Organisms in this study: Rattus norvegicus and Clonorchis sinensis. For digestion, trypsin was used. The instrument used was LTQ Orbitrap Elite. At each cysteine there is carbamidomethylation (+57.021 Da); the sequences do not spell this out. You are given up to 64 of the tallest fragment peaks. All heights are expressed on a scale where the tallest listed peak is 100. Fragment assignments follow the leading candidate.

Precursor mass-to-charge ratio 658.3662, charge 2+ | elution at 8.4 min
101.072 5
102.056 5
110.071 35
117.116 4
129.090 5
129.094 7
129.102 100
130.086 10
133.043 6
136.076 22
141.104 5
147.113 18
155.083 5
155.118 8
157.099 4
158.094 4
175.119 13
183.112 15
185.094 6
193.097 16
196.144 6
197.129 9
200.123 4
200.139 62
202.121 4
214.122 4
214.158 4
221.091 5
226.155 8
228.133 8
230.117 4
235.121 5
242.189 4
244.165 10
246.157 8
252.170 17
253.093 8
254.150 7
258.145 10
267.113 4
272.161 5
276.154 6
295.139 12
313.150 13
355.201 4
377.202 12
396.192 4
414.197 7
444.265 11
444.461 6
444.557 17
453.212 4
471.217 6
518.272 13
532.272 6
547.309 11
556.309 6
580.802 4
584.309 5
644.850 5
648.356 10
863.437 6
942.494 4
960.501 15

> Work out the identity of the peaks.
y1 +K 147.11 | y2 +E 276.15 | y3 +T 377.20 | y5 +GL 547.31 | y6 +T 648.36 | y8 +SQ 863.44 | y9 +P 960.50 | b2 +NL 228.13 | y1-H2O 129.10 | y1-NH3 130.09 | y2-H2O 258.15 | y9-H2O 942.49 | a2 200.14 | int(TGL-H2O) 254.15 | int(TGL) 272.16 | int(PSQ-H2O) 295.14 | int(PSQ) 313.15 | int(PSQT) 414.20 | int(PSQTG) 471.22 | imm E 102.06

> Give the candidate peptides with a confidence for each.
NLKPSQTGLTEK
Match confidence: 99%